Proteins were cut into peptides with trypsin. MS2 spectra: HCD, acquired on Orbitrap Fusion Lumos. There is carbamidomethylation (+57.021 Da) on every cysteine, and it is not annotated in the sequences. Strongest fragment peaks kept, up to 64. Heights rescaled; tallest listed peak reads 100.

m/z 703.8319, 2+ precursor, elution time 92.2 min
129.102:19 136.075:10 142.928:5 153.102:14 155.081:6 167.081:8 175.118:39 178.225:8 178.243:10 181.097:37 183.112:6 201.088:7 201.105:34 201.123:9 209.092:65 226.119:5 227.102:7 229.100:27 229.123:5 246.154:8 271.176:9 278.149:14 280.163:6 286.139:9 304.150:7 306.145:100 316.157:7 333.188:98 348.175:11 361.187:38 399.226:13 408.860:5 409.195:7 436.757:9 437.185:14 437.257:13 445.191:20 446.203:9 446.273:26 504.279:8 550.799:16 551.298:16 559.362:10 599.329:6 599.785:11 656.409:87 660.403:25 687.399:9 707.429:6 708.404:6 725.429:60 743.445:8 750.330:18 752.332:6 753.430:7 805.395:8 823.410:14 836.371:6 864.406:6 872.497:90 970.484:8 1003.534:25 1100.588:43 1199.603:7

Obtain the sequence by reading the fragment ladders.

The 2+ precursor at m/z 703.8319 corresponds to a neutral mass of 1405.649 Da.

y series, read from the C-terminus, beginning at water plus a proton (19.018):
y1 175.118: +156.100 = R
y2 246.154: +71.036 = A
y3 333.188: +87.034 = S
y4 446.273: +113.085 = L/I
y5 559.362: +113.089 = L/I
y6 656.409: +97.047 = P
y7 823.410: +167.001 = S(+79.97)
y8 970.484: +147.074 = F
Last y -> MH+ (whole peptide): 436.17 = an unresolved gap

b ions: N-terminus first, starting mass one proton (1.007):
b2 209.092: +208.085 = possibly A + H (order not shown)
b3 306.145: +97.053 = P
b4 437.185: +131.040 = M

That gives [208.085 Da]PMFS(+79.97)PLLSAR; these steps do not settle the rest. Mass does not tell L from I, so L stands for either.

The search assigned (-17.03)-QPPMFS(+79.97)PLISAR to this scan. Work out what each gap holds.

208.085: (-17.03)-QP, 208.085 by calculation
The whole peptide comes to 1405.647 Da, against 1405.649 measured.

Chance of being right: 99%
Assigned peaks: 175.118 [y1], 246.154 [y2], 333.188 [y3], 446.273 [y4], 559.362 [y5], 656.409 [y6], 823.410 [y7], 970.484 [y8], 599.785 [y10(2+)], 209.092 [b2], 306.145 [b3], 437.185 [b4], 316.157 [y3-NH3], 725.429 [y7-H3PO4], 805.395 [y7-H2O], 872.497 [y8-H3PO4], 436.757 [y8-H3PO4(2+)], 1003.534 [y9-H3PO4], 1100.588 [y10-H3PO4], 550.799 [y10-H3PO4(2+)], 599.329 [y11-H3PO4(2+)], 750.330 [b7-H3PO4], 181.097 [a2], 278.149 [a3], 183.112 [internal IS-H2O], 201.105 [internal PM-CO], 201.123 [internal IS], 229.100 [internal PM], 551.298 [y10-H3PO4(2+) 13C]